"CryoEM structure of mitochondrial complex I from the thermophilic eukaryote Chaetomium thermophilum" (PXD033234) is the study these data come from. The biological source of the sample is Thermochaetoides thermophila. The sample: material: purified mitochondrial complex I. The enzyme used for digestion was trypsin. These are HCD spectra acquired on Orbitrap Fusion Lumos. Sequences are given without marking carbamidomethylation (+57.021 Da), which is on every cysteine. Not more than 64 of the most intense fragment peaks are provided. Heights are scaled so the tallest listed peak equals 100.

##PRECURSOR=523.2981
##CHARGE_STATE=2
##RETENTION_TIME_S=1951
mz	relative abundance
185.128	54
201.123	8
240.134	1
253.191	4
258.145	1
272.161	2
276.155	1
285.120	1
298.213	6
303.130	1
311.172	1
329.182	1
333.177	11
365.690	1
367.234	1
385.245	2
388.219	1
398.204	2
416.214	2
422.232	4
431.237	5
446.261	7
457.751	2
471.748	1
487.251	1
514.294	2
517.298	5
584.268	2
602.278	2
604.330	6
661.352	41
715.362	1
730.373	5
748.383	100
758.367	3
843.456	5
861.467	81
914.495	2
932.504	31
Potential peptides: {"LALSGSALGEK": "almost certain"}
PTMs: none
Molecular formula: C45H80N12O16
Theoretical neutral mass: 1044.5815 Da
Matched intensity: 94%
Bonds covered: 9 of 10
From protein: chitin synthase (CTHT_0030070, G0S3N9)
Taxon: Chaetomium thermophilum
Neutral mass: 1044.582 Da
Identified fragments: y2 = 276.155; y3 = 333.177; y4 = 446.261; y5 = 517.298; y6 = 604.330; y7 = 661.352; y8 = 748.383; y9 = 861.467; y9++ = 431.237; y10 = 932.504; b2 = 185.128; b3 = 298.213; b4 = 385.245; y2-H2O = 258.145; y8-H2O = 730.373; y8-H2O++ = 365.690; y9-H2O = 843.456; y9-H2O++ = 422.232; y10-H2O = 914.495; y10-H2O++ = 457.751; b4-H2O = 367.234; p-H2O++ = 514.294; int(LS) = 201.123; int(ALS) = 272.161; int(SGSA) = 303.130; int(ALSG) = 329.182